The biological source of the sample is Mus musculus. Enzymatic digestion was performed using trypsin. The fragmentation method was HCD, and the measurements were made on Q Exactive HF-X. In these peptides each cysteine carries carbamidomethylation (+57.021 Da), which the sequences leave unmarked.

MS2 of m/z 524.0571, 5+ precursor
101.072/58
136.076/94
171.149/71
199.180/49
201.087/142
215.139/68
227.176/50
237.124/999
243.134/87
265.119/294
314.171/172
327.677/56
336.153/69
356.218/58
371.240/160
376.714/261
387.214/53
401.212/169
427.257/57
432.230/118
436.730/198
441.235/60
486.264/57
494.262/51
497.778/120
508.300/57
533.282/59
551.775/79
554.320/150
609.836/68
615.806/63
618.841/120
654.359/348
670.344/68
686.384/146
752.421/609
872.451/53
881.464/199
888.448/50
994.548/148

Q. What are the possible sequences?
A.
1) RFHVNFAVGQDDGADVAFHFNPR [99%]

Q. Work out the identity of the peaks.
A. 101.07 Q immonium; 327.68 b5^2; 401.21 b6^2; 436.73 b7^2; 441.24 b3; 486.26 b8^2; 494.26 y8^2; 533.28 y4; 551.78 y9^2; 615.81 y11^2; 670.34 y5; 872.45 b7; 888.45 y7
Likely co-fragmented peptide: TYAEILEPFHPVR (3+, m/z 524.61): 265.12 b2; 336.15 b3; 371.24 y3; 508.30 y4; 752.42 y6; 881.46 y7; 994.55 y8